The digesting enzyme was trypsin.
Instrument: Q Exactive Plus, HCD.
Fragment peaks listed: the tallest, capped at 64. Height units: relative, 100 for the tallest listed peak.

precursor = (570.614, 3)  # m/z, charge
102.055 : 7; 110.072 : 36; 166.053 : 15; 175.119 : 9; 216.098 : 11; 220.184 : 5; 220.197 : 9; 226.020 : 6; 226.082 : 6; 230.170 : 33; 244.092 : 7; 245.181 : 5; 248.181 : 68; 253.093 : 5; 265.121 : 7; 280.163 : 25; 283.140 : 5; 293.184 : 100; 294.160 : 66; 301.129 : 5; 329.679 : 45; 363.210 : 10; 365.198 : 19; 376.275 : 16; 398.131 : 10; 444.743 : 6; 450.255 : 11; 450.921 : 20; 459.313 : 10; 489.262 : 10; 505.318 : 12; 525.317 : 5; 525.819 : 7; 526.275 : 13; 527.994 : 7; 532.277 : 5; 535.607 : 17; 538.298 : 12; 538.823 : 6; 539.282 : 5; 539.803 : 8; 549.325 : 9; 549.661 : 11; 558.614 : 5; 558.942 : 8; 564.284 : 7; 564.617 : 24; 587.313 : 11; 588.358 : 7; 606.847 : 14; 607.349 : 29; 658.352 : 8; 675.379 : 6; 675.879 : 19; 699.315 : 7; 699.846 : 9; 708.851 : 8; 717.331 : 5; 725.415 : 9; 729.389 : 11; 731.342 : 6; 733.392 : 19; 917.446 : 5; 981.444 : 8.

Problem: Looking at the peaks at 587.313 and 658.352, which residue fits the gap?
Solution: The spacing of 71.039 matches alanine (A), whose residue mass is 71.037.

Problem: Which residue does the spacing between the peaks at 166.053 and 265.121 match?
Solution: A difference of 99.068 is observed; it matches valine (V), residue mass 99.068.

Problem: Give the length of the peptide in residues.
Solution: It has 14 residues.

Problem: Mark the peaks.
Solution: 166.053 (y1 +M[Oxidation]), 265.121 (y2 +V), 699.315 (y6), 981.444 (y9 +PGQ), 450.255 (b2 +[TMT6plex]-GY), 587.313 (b3 +H), 294.160 (b3++), 658.352 (b4 +A), 329.679 (b4++), 729.389 (b5 +A), 365.198 (b5++), 917.446 (y9-CH4SO), 283.140 (internal PGQ), 102.055 (Imm-E), 110.072 (Imm-H), 230.170 (intact tag)

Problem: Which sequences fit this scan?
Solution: [TMT6plex]-GYHAAPGQPHAEVM[Oxidation]
Conf.: firm, 99%

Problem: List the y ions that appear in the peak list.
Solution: y1, y2, y6 and y9.

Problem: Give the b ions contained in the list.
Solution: b2, b3, b4 and b5.

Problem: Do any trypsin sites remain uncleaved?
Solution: None present.

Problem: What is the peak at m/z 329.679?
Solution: What appears at m/z 329.679 is b4++, namely the first 4 residues (GYHA), charge 2+.